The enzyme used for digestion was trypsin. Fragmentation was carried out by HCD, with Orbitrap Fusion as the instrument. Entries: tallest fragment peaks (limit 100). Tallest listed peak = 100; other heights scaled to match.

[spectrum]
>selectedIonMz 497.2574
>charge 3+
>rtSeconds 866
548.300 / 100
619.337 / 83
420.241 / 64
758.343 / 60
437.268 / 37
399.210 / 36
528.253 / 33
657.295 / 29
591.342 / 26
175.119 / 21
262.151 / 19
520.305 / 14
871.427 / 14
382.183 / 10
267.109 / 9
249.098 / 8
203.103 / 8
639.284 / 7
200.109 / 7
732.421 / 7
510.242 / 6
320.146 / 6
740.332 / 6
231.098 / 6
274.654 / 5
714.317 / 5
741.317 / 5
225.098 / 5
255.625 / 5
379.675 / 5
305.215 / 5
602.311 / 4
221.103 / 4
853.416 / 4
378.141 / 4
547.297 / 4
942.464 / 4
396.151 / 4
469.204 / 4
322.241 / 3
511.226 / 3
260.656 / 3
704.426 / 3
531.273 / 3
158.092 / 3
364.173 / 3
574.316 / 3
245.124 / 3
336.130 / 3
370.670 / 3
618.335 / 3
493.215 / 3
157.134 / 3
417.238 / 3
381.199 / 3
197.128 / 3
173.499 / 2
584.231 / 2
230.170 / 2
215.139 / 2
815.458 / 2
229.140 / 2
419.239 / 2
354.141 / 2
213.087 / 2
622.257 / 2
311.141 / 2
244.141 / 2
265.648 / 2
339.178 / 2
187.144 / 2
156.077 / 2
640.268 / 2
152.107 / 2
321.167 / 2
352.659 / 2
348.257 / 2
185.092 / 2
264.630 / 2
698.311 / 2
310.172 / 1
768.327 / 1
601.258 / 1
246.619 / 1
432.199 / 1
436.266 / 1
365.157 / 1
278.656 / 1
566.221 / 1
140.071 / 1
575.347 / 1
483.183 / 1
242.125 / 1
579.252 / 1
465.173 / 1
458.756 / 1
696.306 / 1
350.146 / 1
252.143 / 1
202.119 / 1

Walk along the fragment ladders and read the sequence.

Since the precursor at m/z 497.2574 has charge 3+, its neutral mass is 1488.750 Da.

The y series is read from the C-terminus and starts from water plus a proton (19.018):
y1 175.119: +156.101 = R
y2 262.151: +87.032 = S
y3 399.210: +137.059 = H
y4 528.253: +129.043 = E
y5 657.295: +129.042 = E
y6 758.343: +101.048 = T
y7 871.427: +113.084 = L/I
y8 942.464: +71.037 = A
Between the last y ion and the whole peptide (MH+): 547.29 = possibly D + Q, or E + N, or G + W, after taking off the terminal +304.21

Reading the b ions from the N-terminus, with a proton (1.007) as the start:
b1 420.241: +419.234 = D with the terminal +304.21
b2 548.300: +128.059 = Q
b3 619.337: +71.037 = A
b4 732.421: +113.084 = L/I

The peptide comes out as [TMTpro]-DQALTEEHSR, calculated mass 1488.749 Da. Telling L from I takes more than these masses.

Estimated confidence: firm, 99%
Peaks accounted for: 158.092: y1-NH3; 175.119: y1; 187.144: internal LT-CO; 197.128: internal LT-H2O; 200.109: y3 2+; 203.103: internal TE-CO; 213.087: internal TE-H2O; 215.139: internal LT; 225.098: internal HS; 231.098: internal TE; 244.141: y2-H2O; 245.124: y2-NH3; 249.098: internal EH-H2O; 255.625: y4-H2O 2+; 262.151: y2; 264.630: y4 2+; 267.109: internal EH; 305.215: cleaved tag; 320.146: y5-H2O 2+; 336.130: internal EHS-H2O; 354.141: internal EHS; 370.670: y6-H2O 2+; 378.141: internal EEH-H2O; 379.675: y6 2+; 381.199: y3-H2O; 382.183: y3-NH3; 396.151: internal EEH; 399.210: y3; 420.241: b1; 483.183: internal EEHS; 510.242: y4-H2O; 511.226: y4-NH3; 520.305: a2; 528.253: y4; 531.273: b2-NH3; 548.300: b2; 591.342: a3; 602.311: b3-NH3; 619.337: b3; 639.284: y5-H2O; 640.268: y5-NH3; 657.295: y5; 704.426: a4; 732.421: b4; 740.332: y6-H2O; 741.317: y6-NH3; 758.343: y6; 815.458: b5-H2O; 853.416: y7-H2O; 871.427: y7; 942.464: y8